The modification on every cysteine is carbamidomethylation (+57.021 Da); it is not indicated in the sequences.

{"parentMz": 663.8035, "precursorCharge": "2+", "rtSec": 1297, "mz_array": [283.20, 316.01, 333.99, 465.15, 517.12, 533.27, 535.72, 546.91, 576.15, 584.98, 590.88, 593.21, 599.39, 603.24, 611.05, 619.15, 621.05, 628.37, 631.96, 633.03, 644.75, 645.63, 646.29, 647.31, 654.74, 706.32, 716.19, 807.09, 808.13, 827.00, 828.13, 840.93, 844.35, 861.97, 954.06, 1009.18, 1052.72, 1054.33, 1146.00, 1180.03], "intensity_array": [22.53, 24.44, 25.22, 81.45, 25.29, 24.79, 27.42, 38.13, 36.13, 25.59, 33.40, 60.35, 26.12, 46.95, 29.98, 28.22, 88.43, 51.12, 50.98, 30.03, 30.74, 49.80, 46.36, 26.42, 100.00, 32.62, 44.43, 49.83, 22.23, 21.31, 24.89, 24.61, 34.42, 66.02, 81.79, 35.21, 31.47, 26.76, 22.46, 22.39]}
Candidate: AGDEM(+15.99)TLQFGNK
Certainty: very strong, 99%
Modified residues: oxidation on M5
Precursor error: +0.2 ppm
Matched intensity: 45%
Cleavages seen: 7 of 11
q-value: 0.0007
Protein: RQC P-site tRNA stabilizing factor (rqcP, A0A2T5IPB3)
Residues: 43-54
Organism: Trichococcus patagoniensis
Precursor neutral mass: 1325.592 Da
Residues the ladder does not order: G2-E4, G10-K12
Annotated peaks: y4 = 465.15 | y5 +Q = 593.21 | y6 +L = 706.32 | y7 +T = 807.09 | y8 +M(+15.99) = 954.06 | y11++ +GDE = 628.37 | b6 = 621.05 | b9 +LQF = 1009.18 | y9-H2O++ = 533.27 | y11-H2O++ = 619.15 | b7-H2O = 716.19 | prec-H2O++ = 654.74 | y7 isotope = 808.13

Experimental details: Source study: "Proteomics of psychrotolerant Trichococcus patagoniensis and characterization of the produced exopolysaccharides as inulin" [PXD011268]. Biological source: Trichococcus patagoniensis. Recorded for this sample: strain: DSM 18806T; material: cells; treatment: growth at 30 °C; extract: French press lysate, in-gel tryptic digest; fraction: gel slice d. Cleavage enzyme: trypsin. MS instrument: LTQ Orbitrap | fragmentation: CID. The fragment scans are low resolution (about ±0.5 m/z).